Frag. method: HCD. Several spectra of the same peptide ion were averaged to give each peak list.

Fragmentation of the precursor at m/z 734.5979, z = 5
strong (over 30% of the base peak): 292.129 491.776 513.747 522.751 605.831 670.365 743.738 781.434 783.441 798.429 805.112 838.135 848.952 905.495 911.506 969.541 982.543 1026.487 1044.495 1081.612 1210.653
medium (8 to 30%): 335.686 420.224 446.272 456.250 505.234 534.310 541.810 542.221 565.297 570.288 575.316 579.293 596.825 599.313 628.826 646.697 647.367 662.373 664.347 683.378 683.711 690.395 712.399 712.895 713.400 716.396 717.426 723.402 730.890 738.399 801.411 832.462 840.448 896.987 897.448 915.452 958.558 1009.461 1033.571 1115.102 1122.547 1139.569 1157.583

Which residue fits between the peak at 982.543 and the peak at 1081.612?
Between the peaks lies a gap of 99.069, matching valine (V), for which the residue mass is 99.068.

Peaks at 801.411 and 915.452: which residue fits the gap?
The gap comes to 114.041. The residue that fits is asparagine (N), residue mass 114.043.

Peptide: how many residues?
It contains 33 residues.

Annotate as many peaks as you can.
y4 (446.272) | y6 +HS (670.365) | y6(2+) (335.686) | y7 +L (783.441) | y8 +Q (911.506) | y9 +A (982.543) | y9(2+) (491.776) | y10 +V (1081.612) | y11 +E (1210.653) | y11(2+) (605.831) | y12(2+) +L (662.373) | y13(2+) +T (712.895) | y15(2+) +GN (798.429) | y16(2+) +T (848.952) | y17(2+) +L (905.495) | y18(2+) +K (969.541) | y18(3+) (646.697) | y19(2+) +Q (1033.571) | y20(2+) +Y (1115.102) | y20(3+) (743.738) | y21(3+) +I (781.434) | y22(3+) +A (805.112) | y23(3+) +V (838.135) | b7 (801.411) | b8 +N (915.452) | b9 +E (1044.495) | b9(2+) (522.751) | b10 +I (1157.583) | b10(2+) (579.293) | b11(2+) +V (628.826) | b12(2+) +A (664.347) | y11-H2O(2+) (596.825) | y17-NH3(2+) (896.987) | b5-H2O (542.221) | b8-H2O (897.448) | b9-H2O (1026.487) | b9-H2O(2+) (513.747) | b10-H2O (1139.569) | b10-H2O(2+) (570.288) | int YQ (292.129) | int YQK (420.224) | int NEIV (456.250) | y13(2+) 13C (713.400)

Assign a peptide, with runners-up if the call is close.
ESTQNKLNEIVAIYQKLTGNTLEVAQLHSTLGR (confidence 99%)

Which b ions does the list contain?
b7, b8, b9, b10, b11 and b12.

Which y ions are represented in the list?
y4, y6, y7, y8, y9, y10, y11, y12, y13, y15, y16, y17, y18, y19, y20, y21, y22 and y23.